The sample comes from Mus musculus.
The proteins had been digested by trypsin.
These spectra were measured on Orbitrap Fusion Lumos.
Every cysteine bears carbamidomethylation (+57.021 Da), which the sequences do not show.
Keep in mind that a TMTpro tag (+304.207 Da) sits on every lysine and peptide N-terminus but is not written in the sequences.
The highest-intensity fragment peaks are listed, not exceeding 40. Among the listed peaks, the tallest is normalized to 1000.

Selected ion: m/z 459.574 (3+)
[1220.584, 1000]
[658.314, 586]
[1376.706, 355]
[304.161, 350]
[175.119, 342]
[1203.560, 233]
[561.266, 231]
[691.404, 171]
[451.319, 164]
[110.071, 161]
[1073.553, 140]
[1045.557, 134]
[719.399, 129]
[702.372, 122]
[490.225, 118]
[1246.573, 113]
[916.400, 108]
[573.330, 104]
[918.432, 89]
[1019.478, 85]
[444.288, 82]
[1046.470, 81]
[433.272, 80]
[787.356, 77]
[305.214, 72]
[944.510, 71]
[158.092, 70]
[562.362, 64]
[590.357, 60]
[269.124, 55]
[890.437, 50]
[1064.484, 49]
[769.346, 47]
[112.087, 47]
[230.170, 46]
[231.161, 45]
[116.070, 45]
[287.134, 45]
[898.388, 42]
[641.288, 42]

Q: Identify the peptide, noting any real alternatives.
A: REEPAGEER
Match probability: 0.99

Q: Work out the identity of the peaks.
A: {"175.119": "y1 +R", "304.161": "y2 +E", "490.225": "y4 +GE", "561.266": "y5 +A", "658.314": "y6 +P", "787.356": "y7 +E", "916.400": "y8 +E", "231.161": "b1^2 +R", "590.357": "b2 +E", "719.399": "b3 +E", "944.510": "b6 +PAG", "1073.553": "b7 +E", "158.092": "y1-17", "287.134": "y2-17", "641.288": "y6-17", "769.346": "y7-18", "898.388": "y8-18", "573.330": "b2-17", "702.372": "b3-17", "562.362": "a2", "691.404": "a3", "1045.557": "a7", "1376.706": "prec", "112.087": "imm. R-17", "305.214": "cleaved tag"}